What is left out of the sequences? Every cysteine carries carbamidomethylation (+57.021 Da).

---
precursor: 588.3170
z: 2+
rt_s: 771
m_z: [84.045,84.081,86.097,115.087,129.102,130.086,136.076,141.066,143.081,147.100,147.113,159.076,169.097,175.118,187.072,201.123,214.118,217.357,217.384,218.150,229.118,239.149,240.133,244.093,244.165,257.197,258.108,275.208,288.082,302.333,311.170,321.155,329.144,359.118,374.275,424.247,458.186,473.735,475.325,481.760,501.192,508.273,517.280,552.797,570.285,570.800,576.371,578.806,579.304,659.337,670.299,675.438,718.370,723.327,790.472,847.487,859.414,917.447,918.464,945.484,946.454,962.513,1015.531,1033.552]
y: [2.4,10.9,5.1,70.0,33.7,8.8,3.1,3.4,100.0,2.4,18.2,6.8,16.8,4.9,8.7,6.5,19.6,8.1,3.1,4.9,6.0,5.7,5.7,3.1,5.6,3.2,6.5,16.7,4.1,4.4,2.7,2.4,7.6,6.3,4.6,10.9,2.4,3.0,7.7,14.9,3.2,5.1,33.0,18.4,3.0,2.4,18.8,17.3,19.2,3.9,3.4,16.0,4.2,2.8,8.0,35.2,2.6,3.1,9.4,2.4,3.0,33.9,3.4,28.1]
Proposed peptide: AAADGDVTTVKK
How sure: high
Modified residues: none; Precursor error: +0.1 ppm; Explained intensity: 78%; Measured neutral mass: 1174.619 Da; Residues whose order the peaks leave open: none
Fragment matches: 84.08 = immonium K-NH3, 115.09 = a2, 129.10 = y1-H2O, 130.09 = y1-NH3, 143.08 = b2, 147.11 = y1, 159.08 = internal-AD-CO, 187.07 = internal-AD, 201.12 = internal-VT, 214.12 = b3, 244.09 = internal-ADG, 257.20 = y2-H2O, 258.11 = internal-AAD, 275.21 = y2, 288.08 = internal-DGD, 329.14 = b4, 359.12 = internal-ADGD, 374.28 = y3, 424.25 = y8^2+, 475.33 = y4, 481.76 = y9^2+, 501.19 = b6, 508.27 = y10-H2O^2+, 517.28 = y10^2+, 552.80 = y11^2+, 576.37 = y5, 675.44 = y6, 790.47 = y7, 847.49 = y8, 945.48 = y9-NH3, 962.51 = y9, 1015.53 = y10-H2O, 1033.55 = y10

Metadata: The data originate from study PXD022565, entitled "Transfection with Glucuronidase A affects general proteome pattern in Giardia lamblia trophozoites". The analysed material came from Giardia duodenalis assemblage B. Proteolysis: trypsin. The fragmentation method was HCD, and the measurements were made on Q Exactive HF.